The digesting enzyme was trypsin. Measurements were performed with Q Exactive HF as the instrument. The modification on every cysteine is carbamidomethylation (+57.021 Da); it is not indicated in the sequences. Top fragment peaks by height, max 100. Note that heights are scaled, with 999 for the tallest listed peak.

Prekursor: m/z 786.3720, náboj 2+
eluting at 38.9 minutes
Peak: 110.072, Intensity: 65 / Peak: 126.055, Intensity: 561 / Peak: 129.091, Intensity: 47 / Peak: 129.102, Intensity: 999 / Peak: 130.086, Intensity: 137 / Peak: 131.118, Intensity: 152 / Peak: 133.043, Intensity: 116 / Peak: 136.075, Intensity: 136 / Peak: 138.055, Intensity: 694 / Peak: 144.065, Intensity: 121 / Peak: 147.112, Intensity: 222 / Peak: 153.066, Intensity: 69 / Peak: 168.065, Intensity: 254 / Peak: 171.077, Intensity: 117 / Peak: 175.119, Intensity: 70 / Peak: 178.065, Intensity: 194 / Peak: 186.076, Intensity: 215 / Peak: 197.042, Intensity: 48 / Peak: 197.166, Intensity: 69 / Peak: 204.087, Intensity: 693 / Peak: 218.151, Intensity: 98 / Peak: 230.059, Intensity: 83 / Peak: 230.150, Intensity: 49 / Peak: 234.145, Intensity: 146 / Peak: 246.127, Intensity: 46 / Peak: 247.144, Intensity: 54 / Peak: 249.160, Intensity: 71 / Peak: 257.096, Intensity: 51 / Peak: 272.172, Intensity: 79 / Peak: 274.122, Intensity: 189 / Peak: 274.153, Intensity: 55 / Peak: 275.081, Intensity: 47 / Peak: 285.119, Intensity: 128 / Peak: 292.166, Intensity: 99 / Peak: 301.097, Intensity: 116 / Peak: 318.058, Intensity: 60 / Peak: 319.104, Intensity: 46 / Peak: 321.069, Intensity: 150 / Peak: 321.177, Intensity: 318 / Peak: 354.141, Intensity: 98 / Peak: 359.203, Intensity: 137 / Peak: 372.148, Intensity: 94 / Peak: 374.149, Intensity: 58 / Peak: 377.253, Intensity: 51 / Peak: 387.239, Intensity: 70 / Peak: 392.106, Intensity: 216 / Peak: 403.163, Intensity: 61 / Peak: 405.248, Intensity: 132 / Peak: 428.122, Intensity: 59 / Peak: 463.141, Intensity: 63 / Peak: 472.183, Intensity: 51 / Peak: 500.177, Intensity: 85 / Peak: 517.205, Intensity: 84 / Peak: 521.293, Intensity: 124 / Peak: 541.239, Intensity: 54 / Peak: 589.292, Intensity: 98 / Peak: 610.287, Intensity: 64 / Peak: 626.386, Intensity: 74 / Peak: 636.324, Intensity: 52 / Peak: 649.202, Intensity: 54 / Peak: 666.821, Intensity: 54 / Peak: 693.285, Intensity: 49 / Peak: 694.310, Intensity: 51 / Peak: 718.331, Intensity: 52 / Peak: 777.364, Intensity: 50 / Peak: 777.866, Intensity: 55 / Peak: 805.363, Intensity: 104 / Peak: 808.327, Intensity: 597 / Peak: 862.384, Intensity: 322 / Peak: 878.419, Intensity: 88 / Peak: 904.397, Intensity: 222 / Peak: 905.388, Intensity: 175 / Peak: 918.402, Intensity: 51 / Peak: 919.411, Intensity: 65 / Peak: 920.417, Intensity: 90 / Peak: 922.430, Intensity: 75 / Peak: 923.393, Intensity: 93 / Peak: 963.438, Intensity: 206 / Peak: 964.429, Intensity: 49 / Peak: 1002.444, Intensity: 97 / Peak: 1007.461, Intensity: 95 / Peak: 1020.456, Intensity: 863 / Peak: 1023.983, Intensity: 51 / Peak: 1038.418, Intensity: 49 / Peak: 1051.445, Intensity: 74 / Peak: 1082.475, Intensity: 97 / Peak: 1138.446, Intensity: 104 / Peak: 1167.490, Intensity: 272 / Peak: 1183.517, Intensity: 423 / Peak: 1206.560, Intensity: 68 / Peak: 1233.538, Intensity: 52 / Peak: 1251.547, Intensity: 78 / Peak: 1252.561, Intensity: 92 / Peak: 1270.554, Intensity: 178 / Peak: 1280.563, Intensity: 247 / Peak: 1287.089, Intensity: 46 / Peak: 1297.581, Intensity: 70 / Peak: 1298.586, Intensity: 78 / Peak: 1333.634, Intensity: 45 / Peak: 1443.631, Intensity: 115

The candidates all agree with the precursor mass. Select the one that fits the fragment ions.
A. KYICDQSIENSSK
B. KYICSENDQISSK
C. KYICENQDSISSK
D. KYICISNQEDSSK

Which one? C, KYICENQDSISSK. Compare the matched b and y ions: 10 for A, 11 for B, 15 for C and 10 for D.

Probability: 0.99
Peak labels: 129.10 -> y1-18, 321.18 -> y3, 1167.49 -> y10, 1280.56 -> y11, 147.11 -> y1, 234.15 -> y2, 130.09 -> y1-17, 136.08 -> Y immonium, 405.25 -> b3, 521.29 -> y5, 133.04 -> C(cam) immonium, 1443.63 -> y12, 292.17 -> b2, 1007.46 -> y9, 1252.56 -> b10 iso1, 878.42 -> y8, 1251.55 -> b10, 1051.45 -> b8, 387.24 -> b3-18, 919.41 -> b7-17, 777.87 -> precursor-17^2+, 274.15 -> b2-18, 1233.54 -> b10-18, 636.32 -> y6, 918.40 -> b7-18, 377.25 -> a3, 694.31 -> b5, 777.36 -> precursor-18^2+